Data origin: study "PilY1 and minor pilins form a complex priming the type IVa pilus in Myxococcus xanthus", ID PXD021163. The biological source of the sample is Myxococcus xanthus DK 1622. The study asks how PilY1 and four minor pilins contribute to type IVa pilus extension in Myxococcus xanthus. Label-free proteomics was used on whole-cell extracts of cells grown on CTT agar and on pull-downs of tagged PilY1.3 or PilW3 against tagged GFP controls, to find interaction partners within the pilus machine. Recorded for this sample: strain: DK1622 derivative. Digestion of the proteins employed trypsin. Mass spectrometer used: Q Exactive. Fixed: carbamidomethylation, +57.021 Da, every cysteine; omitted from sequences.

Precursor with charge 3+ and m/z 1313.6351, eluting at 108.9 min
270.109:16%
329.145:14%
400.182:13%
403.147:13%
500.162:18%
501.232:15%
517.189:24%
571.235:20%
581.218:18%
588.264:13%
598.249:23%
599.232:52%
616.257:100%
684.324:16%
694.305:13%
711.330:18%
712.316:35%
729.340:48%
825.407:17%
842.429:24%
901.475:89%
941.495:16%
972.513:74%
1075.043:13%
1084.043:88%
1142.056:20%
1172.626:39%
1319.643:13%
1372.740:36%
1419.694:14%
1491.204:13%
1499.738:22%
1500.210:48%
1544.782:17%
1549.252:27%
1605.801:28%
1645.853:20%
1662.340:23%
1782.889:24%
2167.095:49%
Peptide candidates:
#1 DTADNVIIVCSIENLDPMGVHTGDSITVAPAQTLTDR, very likely, 90%
Elemental formula: C165H272N46O61S2; Precursor error: -5.1 ppm; Intensity explained: 87%; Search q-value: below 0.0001; Organism: Myxococcus xanthus; Observed mass: 3937.883 Da
Fragment ions:
mz,ion
270.11,b3-H2O
329.15,int. DNV
400.18,int. ADNV
403.15,b4
500.16,b5-NH3
517.19,b5
588.26,a6
598.25,b6-H2O
599.23,b6-NH3
616.26,b6
711.33,b7-H2O
712.32,b7-NH3
729.34,b7
825.41,b8-NH3
842.43,b8
901.48,y8
941.50,b9
972.51,y9
1075.04,y21-H2O(2+)
1084.04,y21(2+)
1172.63,y11
1319.64,y25(2+)
1372.74,y13
1419.69,y27(2+)
1491.20,y28-NH3(2+)
1499.74,y28(2+)
1544.78,y15
1549.25,y29(2+)
1605.80,y30(2+)
1645.85,y16
1662.34,y31(2+)
1782.89,y17
2167.10,y21